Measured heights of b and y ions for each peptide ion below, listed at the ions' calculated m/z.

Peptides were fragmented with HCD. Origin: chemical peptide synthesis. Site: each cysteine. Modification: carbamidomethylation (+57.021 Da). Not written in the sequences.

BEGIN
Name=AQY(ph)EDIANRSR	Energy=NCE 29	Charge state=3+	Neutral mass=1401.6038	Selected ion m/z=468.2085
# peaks
602.261 = 1000 [y9 2+];
358.712 = 630 [y6 2+];
480.746 = 240 [y8 2+];
416.225 = 180 [y7 2+];
302.170 = 170 [y5 2+];
200.103 = 130 [b2];
175.119 = 90 [y1];
666.291 = 90 [y10 2+];
262.151 = 30 [y2];
266.651 = 30 [y4 2+];
687.202 = 30 [b5]
END

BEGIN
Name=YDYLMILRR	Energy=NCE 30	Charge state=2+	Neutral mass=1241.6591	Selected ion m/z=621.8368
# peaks
482.792 = 1000 [y7 2+];
175.119 = 220 [y1];
279.098 = 130 [b2];
1068.555 = 120 [b8];
442.161 = 100 [b3];
688.429 = 80 [y5];
555.245 = 50 [b4];
801.513 = 40 [y6];
401.260 = 30 [y6 2+];
444.304 = 30 [y3];
557.388 = 30 [y4];
344.718 = 20 [y5 2+]
END

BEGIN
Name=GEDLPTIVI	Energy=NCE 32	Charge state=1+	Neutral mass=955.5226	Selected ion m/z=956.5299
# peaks
302.098 = 1000 [b3];
415.182 = 430 [b4];
613.283 = 350 [b6];
542.355 = 310 [y5];
187.071 = 180 [b2];
726.367 = 100 [b7];
231.170 = 90 [y2];
512.235 = 60 [b5];
344.254 = 40 [y3];
825.435 = 30 [b8]
END

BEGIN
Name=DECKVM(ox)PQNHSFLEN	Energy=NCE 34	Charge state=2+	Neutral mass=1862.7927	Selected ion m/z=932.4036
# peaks
632.271 = 1000 [b5];
405.107 = 949 [b3];
779.306 = 633 [b6];
1085.501 = 541 [y9];
262.103 = 418 [y2];
245.077 = 357 [b2];
671.779 = 347 [b11 2+];
746.347 = 286 [y6];
533.202 = 275 [b4];
628.263 = 235 [b10 2+];
745.314 = 204 [b12 2+];
801.856 = 163 [b13 2+];
866.377 = 153 [b14 2+];
133.061 = 133 [y1];
375.187 = 122 [y3];
810.369 = 122 [y13 2+];
860.390 = 112 [y7];
1232.536 = 92 [y10];
609.288 = 71 [y5];
730.354 = 71 [y12 2+];
1118.460 = 71 [b9];
522.256 = 51 [y4];
1004.418 = 51 [b8];
543.254 = 41 [y9 2+];
666.306 = 41 [y11 2+];
874.890 = 41 [y14 2+];
988.448 = 41 [y8];
1255.519 = 41 [b10];
1331.605 = 41 [y11];
616.772 = 31 [y10 2+]
END

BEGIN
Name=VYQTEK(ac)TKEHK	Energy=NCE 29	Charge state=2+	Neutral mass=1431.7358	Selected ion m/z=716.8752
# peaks
1042.553 = 1000 [y8];
667.341 = 860 [y10 2+];
585.809 = 640 [y9 2+];
1170.611 = 440 [y9];
941.505 = 380 [y7];
263.139 = 360 [b2];
284.172 = 360 [y2];
1149.579 = 330 [b9];
812.462 = 310 [y6];
391.198 = 270 [b3];
642.357 = 270 [y5];
643.822 = 140 [b10 2+];
147.113 = 130 [y1];
413.214 = 90 [y3]
END

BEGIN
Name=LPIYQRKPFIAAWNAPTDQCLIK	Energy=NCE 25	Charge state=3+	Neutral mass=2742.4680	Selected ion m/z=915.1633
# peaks
885.496 = 1000 [b15 2+];
974.498 = 1000 [y8];
792.956 = 500 [b13 2+];
849.978 = 500 [b14 2+];
699.916 = 400 [b12 2+];
1159.578 = 400 [y10];
1045.535 = 350 [y9];
664.398 = 300 [b11 2+];
1345.657 = 200 [y11];
628.879 = 150 [b10 2+];
147.113 = 100 [y1];
661.370 = 100 [y5];
1042.060 = 100 [b18 2+];
1242.646 = 100 [b21 2+];
1299.188 = 100 [b22 2+];
1416.694 = 100 [y12];
1487.731 = 100 [y13];
211.144 = 50 [b2];
487.752 = 50 [y8 2+];
572.337 = 50 [b9 2+];
673.332 = 50 [y11 2+];
899.546 = 50 [b7];
1398.826 = 50 [b12]
END

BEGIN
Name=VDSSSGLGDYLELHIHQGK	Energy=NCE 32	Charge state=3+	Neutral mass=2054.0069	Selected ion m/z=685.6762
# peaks
215.103 = 1000 [b2];
705.362 = 690 [y12 2+];
469.252 = 560 [y4];
833.931 = 540 [y15 2+];
920.963 = 490 [y17 2+];
790.415 = 430 [y14 2+];
719.395 = 410 [y6];
961.521 = 400 [y8];
832.479 = 360 [y7];
619.338 = 290 [y10 2+];
147.113 = 280 [y1];
332.193 = 250 [y3];
761.904 = 250 [y13 2+];
302.135 = 230 [b3];
1409.717 = 220 [y12];
204.134 = 210 [y2];
582.336 = 190 [y5];
877.447 = 180 [y16 2+];
978.477 = 180 [y18 2+];
1074.605 = 180 [y9];
1237.669 = 160 [y10];
416.743 = 110 [y7 2+]
END